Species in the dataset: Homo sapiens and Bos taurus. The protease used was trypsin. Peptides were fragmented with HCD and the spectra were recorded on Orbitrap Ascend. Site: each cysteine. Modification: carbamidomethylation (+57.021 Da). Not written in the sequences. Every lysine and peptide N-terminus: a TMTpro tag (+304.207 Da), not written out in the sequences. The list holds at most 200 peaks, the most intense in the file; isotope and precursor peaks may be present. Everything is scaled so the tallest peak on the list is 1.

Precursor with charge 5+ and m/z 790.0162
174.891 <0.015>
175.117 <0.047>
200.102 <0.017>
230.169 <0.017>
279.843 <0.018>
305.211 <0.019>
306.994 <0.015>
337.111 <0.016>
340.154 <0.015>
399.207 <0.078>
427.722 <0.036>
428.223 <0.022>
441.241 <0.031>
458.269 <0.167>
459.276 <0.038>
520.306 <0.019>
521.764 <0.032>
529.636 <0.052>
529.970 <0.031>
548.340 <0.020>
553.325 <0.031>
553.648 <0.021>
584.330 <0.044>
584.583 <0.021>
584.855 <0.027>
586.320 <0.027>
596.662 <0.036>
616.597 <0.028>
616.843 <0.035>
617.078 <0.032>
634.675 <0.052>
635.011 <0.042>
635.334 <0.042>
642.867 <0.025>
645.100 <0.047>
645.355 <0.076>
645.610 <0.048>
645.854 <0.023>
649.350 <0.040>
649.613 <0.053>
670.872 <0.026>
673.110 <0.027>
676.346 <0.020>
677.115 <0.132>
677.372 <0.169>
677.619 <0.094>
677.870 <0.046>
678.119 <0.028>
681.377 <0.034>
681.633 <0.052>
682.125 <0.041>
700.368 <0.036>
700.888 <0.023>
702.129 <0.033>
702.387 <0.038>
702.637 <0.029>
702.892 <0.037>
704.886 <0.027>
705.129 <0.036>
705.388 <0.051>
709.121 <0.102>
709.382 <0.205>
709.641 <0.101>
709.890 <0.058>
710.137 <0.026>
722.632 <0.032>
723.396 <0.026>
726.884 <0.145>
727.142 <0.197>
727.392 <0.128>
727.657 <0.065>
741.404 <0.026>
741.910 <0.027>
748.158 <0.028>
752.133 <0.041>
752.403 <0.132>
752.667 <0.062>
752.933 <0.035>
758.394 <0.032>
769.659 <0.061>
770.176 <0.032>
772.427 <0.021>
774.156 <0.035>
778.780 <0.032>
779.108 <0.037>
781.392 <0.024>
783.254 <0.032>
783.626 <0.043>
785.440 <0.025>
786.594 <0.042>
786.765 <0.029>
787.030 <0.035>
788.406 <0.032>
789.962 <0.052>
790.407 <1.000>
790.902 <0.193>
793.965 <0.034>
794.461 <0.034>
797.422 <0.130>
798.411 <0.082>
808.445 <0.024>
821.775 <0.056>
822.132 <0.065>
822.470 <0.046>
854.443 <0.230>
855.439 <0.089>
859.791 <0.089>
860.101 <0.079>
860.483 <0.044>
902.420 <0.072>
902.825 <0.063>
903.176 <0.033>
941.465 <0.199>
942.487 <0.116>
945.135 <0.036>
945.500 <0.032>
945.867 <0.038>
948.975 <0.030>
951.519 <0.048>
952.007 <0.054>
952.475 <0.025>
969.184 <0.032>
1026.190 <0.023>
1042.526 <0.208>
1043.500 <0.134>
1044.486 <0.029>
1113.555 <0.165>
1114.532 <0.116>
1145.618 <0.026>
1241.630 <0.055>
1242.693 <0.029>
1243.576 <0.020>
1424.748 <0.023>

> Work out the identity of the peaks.
175.117: y(1) +R
458.269: y(4) +PSV
586.320: y(5) +Q
700.368: y(6) +N
797.422: y(7) +P
399.207: y(7)^2+
854.443: y(8) +G
427.722: y(8)^2+
941.465: y(9) +S
1042.526: y(10) +T
521.764: y(10)^2+
1113.555: y(11) +A
1241.630: y(12) +Q
793.965: b(13)^2+
529.636: b(13)^3+
553.325: b(14)^3+ +A
951.519: b(16)^2+ +ED
634.675: b(16)^3+
778.780: b(17)^3+ +K
821.775: b(18)^3+ +E
859.791: b(19)^3+ +N
441.241: y(4)-NH3
676.346: y(13)-H2O^2+
642.867: b(10)-NH3^2+
785.440: b(13)-NH3^2+
942.487: b(16)-H2O^2+
677.372: EDK internal
305.211: whole tag
428.223: y(8)^2+ isotope
459.276: y(4) isotope
529.970: b(13)^3+ isotope
635.011: b(16)^3+ isotope
779.108: b(17)^3+ isotope
794.461: b(13)^2+ isotope

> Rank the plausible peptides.
GPPRPRPAPAVGEAEDKENQQATSGPNQPSVR
Match confidence: confident
Competing matches: none

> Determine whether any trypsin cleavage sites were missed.
Yes, 1: after K17.

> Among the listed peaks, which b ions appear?
b13, b14, b16, b17, b18 and b19.

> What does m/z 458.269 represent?
The peak at m/z 458.269 is assigned to y(4), which represents the last 4 residues (PSVR), charge 1+.

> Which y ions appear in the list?
y1, y4, y5, y6, y7, y8, y9, y10, y11 and y12.